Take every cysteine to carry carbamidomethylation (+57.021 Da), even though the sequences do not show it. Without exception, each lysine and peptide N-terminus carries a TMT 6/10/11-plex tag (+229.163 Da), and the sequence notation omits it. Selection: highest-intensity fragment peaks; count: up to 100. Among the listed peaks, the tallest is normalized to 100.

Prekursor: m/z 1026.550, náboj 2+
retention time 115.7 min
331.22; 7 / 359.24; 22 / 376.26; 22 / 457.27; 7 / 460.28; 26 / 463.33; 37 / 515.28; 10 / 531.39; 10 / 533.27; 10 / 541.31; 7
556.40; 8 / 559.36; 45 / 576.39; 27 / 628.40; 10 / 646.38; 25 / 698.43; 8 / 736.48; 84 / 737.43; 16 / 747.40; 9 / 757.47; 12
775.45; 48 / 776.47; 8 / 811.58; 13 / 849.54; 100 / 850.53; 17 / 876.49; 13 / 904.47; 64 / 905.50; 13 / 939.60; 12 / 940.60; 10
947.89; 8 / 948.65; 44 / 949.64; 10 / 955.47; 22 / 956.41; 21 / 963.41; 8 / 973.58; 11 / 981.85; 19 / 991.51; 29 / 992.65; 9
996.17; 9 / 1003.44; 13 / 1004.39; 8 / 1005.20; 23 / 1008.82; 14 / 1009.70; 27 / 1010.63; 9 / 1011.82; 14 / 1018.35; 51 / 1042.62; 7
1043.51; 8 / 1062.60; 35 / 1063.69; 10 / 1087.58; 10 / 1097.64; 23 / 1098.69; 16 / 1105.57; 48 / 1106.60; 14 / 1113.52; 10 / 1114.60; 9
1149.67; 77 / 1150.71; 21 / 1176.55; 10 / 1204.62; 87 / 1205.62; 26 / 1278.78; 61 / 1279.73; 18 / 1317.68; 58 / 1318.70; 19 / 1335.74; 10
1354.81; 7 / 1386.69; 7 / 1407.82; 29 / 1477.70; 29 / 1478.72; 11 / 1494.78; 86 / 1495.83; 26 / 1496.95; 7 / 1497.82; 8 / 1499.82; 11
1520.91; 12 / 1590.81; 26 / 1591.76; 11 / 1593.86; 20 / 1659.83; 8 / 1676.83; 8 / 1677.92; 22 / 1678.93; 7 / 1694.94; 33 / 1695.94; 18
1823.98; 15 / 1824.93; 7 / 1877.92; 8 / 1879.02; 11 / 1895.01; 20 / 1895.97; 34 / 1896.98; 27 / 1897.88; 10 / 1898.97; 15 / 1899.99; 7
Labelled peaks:
ion	m/z
y4	533.27
y8	955.47
y9 +S	1042.62
y10 +A	1113.52
y12 +LQ	1354.81
b2 +VQ	457.27
b3 +V	556.40
b5 +AA	698.43
b6 +L	811.58
b7 +Q	939.60
b9 +AS	1097.64
b16	1877.92
y4-H2O	515.28
b10-H2O	1176.55
b12-H2O	1386.69
precursor-NH3^2	1018.35
b9 iso1	1098.69
b16 iso1	1879.02
Match: VQVAALQASPPLDQDDR 0.90
Modified residues: only the fixed ones | Backbone bonds with an ion: 9 of 16 | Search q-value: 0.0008 | Protein: Tight junction protein 2 (TJP2, Q9UDY2) | Species: Homo sapiens | Precursor neutral mass: 2051.085 Da | Stretches of unproven order: V1-Q2, P10-D13, Q14-D16

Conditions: The analysed material came from Homo sapiens. Proteins were proteolysed with trypsin. Instrument used: Orbitrap Fusion. Fragmentation used: CID. Low-resolution MS/MS; allow 0.5 m/z on fragment masses.